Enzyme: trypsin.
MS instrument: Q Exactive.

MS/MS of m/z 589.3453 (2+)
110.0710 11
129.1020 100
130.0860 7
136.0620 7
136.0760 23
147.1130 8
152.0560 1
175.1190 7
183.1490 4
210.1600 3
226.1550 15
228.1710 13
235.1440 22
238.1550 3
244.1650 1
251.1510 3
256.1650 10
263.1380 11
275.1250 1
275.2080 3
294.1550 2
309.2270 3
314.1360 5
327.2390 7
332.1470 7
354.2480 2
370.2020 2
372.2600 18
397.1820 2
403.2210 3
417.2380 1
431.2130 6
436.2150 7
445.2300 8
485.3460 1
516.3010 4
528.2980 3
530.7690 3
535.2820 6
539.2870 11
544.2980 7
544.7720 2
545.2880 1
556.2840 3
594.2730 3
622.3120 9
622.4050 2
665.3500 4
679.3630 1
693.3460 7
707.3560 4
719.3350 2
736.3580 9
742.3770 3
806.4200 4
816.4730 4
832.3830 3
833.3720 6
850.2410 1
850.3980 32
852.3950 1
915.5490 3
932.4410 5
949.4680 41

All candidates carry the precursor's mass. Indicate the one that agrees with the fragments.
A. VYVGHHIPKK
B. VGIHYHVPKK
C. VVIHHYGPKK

VYVGHHIPKK, listed as A. b and y ions with a match: 12 for A, 6 for B and 5 for C.

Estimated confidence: confident, 99%
Interpreted peaks:
mz,ion
129.1020,y1-18
136.0760,imm. Y
235.1440,a2
372.2600,y3
263.1380,b2
110.0710,imm. H
445.2300,internal GHHI
147.1130,y1
693.3460,b6
332.1470,internal GHH
130.0860,y1-17
431.2130,internal VGHH
806.4200,b7
516.3010,b9^2
665.3500,a6
816.4730,y7
275.2080,y2
915.5490,y8
556.2840,b5
622.4050,y5
354.2480,y3-18
294.1550,internal VGH
485.3460,y4